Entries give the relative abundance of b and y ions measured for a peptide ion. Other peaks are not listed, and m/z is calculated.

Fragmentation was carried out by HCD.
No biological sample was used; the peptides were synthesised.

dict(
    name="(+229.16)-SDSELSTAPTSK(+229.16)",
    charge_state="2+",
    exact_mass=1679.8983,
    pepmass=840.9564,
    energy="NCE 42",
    peaks=[(317.2022, 240, "b1"), (376.2757, 390, "y1"), (432.2292, 919, "b2"), (463.3078, 400, "y2"), (519.2612, 280, "b3"), (564.3555, 100, "y3"), (648.3038, 999, "b4"), (661.4082, 979, "y4"), (732.4453, 240, "y5"), (761.3879, 330, "b5"), (833.4930, 80, "y6"), (848.4199, 300, "b6"), (920.5250, 90, "y7"), (949.4676, 170, "b7"), (1020.5047, 100, "b8"), (1033.6091, 30, "y8")]
)

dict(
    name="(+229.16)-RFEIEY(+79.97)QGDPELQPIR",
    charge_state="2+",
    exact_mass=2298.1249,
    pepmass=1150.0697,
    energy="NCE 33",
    peaks=[(175.1190, 100, "y1"), (385.2558, 100, "y3"), (386.2713, 100, "b1"), (513.3143, 30, "y4"), (533.3397, 20, "b2"), (626.3984, 100, "y5"), (662.3823, 80, "b3"), (724.3265, 20, "b9(2+)"), (775.4664, 20, "b4"), (837.3741, 10, "b11(2+)"), (852.4938, 999, "y7"), (893.9161, 10, "b12(2+)"), (904.5090, 40, "b5"), (957.9454, 20, "b13(2+)"), (1024.5422, 10, "y9"), (1152.6007, 10, "y10"), (1332.6187, 10, "b8"), (1447.6456, 360, "b9"), (1914.8837, 20, "b13")]
)

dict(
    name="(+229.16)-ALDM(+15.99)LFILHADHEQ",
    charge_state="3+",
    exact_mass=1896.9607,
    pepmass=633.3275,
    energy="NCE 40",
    peaks=[(147.0764, 170, "y1"), (276.1190, 30, "y2"), (301.2073, 160, "b1"), (368.6541, 100, "y6(2+)"), (413.1779, 230, "y3"), (414.2914, 180, "b2"), (528.2049, 120, "y4"), (529.3184, 999, "b3"), (599.2420, 170, "y5"), (676.3537, 649, "b4"), (736.3009, 190, "y6"), (743.4023, 30, "b11(2+)"), (789.4378, 370, "b5"), (849.3849, 90, "y7"), (936.5062, 140, "b6"), (962.4690, 30, "y8"), (1049.5903, 50, "b7"), (1109.5375, 20, "y9"), (1162.6743, 20, "b8")]
)

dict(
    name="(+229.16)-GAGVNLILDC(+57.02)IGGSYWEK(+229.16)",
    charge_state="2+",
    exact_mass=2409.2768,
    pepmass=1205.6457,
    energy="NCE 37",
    peaks=[(287.1917, 160, "b1"), (358.2288, 210, "b2"), (376.2757, 829, "y1"), (415.2502, 400, "b3"), (505.3183, 370, "y2"), (514.3187, 350, "b4"), (628.3616, 999, "b5"), (691.3976, 390, "y3"), (741.4457, 879, "b6"), (854.5297, 629, "b7"), (941.4930, 120, "y5"), (967.6138, 200, "b8"), (998.5145, 120, "y6"), (1055.5359, 420, "y7"), (1082.6407, 440, "b9"), (1168.6200, 50, "y8"), (1242.6714, 100, "b10"), (1328.6506, 190, "y9"), (1443.6776, 90, "y10"), (1556.7616, 100, "y11")]
)

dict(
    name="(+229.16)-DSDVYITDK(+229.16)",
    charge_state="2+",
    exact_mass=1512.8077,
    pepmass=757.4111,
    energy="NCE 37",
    peaks=[(345.1971, 599, "b1"), (376.2757, 999, "y1"), (432.2292, 80, "b2"), (491.3027, 120, "y2"), (547.2561, 999, "b3"), (592.3503, 390, "y3"), (646.3245, 400, "b4"), (705.4344, 140, "y4"), (809.3879, 390, "b5"), (868.4977, 150, "y5"), (922.4719, 190, "b6"), (967.5662, 130, "y6"), (1138.5465, 170, "b8"), (1169.6251, 150, "y8")]
)

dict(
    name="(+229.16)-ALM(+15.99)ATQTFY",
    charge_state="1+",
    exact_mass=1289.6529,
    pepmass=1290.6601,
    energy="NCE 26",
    peaks=[(301.2073, 160, "b1"), (329.1496, 20, "y2"), (414.2914, 320, "b2"), (561.3268, 340, "b3"), (632.3639, 390, "b4"), (733.4116, 569, "b5"), (861.4702, 869, "b6"), (962.5178, 979, "b7"), (990.4601, 80, "y8"), (1109.5863, 999, "b8")]
)

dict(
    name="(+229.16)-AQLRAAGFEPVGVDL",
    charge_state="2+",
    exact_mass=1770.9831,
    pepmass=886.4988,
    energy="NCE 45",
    peaks=[(132.1019, 270, "y1"), (247.1288, 519, "y2"), (301.2073, 709, "b1"), (346.1973, 20, "y3"), (429.2659, 999, "b2"), (449.2770, 250, "b7(2+)"), (522.8112, 190, "b8(2+)"), (542.3500, 330, "b3"), (587.3325, 470, "b9(2+)"), (599.3399, 30, "y6"), (635.8589, 370, "b10(2+)"), (685.3931, 30, "b11(2+)"), (698.4510, 120, "b4"), (713.9039, 30, "b12(2+)"), (769.4882, 30, "b5"), (840.5253, 20, "b6"), (897.5468, 100, "b7"), (1044.6152, 80, "b8"), (1173.6577, 170, "b9"), (1270.7106, 20, "b10"), (1343.7318, 10, "y13")]
)